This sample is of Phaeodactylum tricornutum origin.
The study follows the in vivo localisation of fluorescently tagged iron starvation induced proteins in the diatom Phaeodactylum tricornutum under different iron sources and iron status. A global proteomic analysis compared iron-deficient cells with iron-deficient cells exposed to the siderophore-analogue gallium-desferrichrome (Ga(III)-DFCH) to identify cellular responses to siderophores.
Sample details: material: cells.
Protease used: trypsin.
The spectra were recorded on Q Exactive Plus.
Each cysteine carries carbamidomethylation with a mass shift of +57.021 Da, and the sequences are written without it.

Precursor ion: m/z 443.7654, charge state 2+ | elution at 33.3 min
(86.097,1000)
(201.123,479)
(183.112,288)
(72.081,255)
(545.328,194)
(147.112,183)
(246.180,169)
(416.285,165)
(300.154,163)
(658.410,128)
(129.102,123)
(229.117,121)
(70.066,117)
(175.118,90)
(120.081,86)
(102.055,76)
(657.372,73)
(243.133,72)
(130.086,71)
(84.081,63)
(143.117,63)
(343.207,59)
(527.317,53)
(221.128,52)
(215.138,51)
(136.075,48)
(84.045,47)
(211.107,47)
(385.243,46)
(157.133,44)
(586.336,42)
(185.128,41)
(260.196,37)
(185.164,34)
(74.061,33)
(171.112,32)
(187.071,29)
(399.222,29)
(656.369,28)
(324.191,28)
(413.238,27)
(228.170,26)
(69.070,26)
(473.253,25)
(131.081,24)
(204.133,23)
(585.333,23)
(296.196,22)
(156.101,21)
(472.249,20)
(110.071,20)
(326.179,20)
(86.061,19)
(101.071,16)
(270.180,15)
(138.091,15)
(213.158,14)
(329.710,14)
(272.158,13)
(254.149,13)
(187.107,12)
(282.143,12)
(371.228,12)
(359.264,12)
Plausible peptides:
#1 EVIEGIVK (0.99)
Monoisotopic mass: 885.5171 Da
Share of listed intensity explained: 73%
Backbone bonds with an ion: 6 of 7
Measured neutral mass: 885.516 Da
Explained peaks:
y1	147.11
y2	246.18
y3	359.26
y4	416.29
y5	545.33
y6	658.41
y6^2	329.71
b2	229.12
y1-H2O	129.10
y1-NH3	130.09
y2-H2O	228.17
y5-H2O	527.32
b2-H2O	211.11
b3-H2O	324.19
a1	102.06
a2	201.12
int GI-CO	143.12
int GI	171.11
int VI-CO	185.16
int EG	187.07
int VI	213.16
int IE-CO	215.14
int IE	243.13
int GIV	270.18
int IEG-H2O	282.14
int IEG	300.15
int VIEG	399.22
int IEGI	413.24
immonium V	72.08
immonium E-H2O	84.05
immonium K-NH3	84.08
immonium L/I	86.10